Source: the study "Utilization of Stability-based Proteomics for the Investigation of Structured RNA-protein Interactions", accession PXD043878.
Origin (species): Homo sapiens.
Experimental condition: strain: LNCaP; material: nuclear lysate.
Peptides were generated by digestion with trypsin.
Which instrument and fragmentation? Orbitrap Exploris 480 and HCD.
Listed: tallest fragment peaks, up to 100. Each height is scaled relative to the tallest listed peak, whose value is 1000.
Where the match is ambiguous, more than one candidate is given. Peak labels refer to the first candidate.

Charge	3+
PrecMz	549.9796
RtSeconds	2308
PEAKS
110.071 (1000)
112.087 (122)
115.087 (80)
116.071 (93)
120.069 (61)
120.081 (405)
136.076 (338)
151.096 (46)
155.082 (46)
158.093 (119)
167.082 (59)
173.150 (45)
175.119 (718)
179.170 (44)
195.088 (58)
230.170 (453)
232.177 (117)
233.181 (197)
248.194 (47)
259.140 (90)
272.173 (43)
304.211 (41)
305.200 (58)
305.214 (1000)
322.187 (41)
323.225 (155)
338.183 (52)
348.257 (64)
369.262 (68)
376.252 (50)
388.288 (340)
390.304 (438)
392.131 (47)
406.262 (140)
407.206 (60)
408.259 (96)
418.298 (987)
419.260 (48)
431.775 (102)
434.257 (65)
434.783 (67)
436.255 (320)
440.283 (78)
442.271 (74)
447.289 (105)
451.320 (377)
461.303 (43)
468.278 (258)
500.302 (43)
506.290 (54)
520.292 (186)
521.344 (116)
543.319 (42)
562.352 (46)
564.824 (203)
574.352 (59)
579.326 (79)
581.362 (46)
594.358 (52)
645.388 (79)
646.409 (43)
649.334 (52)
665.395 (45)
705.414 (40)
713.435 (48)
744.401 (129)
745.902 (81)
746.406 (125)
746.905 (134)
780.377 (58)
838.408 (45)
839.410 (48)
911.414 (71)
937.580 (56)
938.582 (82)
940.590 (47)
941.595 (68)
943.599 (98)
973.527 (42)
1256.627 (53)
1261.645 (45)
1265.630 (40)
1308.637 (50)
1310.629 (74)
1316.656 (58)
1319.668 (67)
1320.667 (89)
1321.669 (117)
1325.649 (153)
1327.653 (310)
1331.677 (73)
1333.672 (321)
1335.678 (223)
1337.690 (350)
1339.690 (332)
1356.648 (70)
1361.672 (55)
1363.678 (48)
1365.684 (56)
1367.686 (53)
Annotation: 175.12 y1 +R | 407.21 y3 +MT | 520.29 y4 +I | 649.33 y5 +E | 780.38 y6 +M | 911.41 y7 +M | 369.26 b1²⁺ +(tmtpro)-K(tmtpro) | 434.78 b2²⁺ +M | 500.30 b3²⁺ +M | 564.82 b4²⁺ +E | 158.09 y1-NH3 | 259.14 y2-NH3 | 112.09 R-NH3 immonium | 305.21 intact tag
Leading candidate: (tmtpro)-K(tmtpro)MMEIMTR (confidence 90%)
PTMs: a TMTpro tag on the N-terminus and a TMTpro tag on K1
Formula: C58[13C]14H128N14[15N]4O18S3
Monoisotopic mass: 1646.9167 Da
Precursor mass error: +0.2 ppm
Intensity explained: 20%
From protein: Small ribosomal subunit protein eS1 (RPS3A, P61247)
Location: 167-174
Order taken from the database: M6-T7